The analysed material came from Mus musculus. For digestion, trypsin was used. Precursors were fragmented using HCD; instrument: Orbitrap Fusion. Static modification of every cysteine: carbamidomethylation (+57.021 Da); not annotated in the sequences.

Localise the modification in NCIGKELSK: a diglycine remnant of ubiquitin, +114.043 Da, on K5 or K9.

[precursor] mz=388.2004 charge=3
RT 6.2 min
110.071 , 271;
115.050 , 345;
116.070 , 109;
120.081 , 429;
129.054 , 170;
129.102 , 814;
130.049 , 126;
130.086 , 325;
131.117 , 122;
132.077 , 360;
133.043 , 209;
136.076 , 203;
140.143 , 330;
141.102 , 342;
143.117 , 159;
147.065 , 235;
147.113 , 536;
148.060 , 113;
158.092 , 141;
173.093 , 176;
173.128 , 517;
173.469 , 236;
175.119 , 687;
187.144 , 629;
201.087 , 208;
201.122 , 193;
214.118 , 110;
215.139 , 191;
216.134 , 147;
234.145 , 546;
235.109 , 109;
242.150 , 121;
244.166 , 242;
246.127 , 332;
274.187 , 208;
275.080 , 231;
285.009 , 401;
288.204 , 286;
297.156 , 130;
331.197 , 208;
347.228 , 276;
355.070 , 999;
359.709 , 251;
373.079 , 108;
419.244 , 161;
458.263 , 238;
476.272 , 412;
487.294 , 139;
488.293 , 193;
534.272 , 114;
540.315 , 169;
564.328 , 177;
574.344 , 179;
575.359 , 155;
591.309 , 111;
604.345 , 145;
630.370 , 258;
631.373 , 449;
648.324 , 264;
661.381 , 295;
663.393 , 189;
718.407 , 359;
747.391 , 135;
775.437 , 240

It is K5, and not K9, that fits y1 at 147.113, y2 at 234.145 and y4 at 476.272. The modification is placed on K5, which gives NCIGK[GG]ELSK.

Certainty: almost certain
What each peak is:
147.113,y1 +K
234.145,y2 +S
347.228,y3 +L
476.272,y4 +E
718.407,y5 +K[GG]
359.709,y5(2+)
775.437,y6 +G
275.080,b2 +NC
129.102,y1-H2O
130.086,y1-NH3
216.134,y2-H2O
458.263,y4-H2O
133.043,imm C(cam)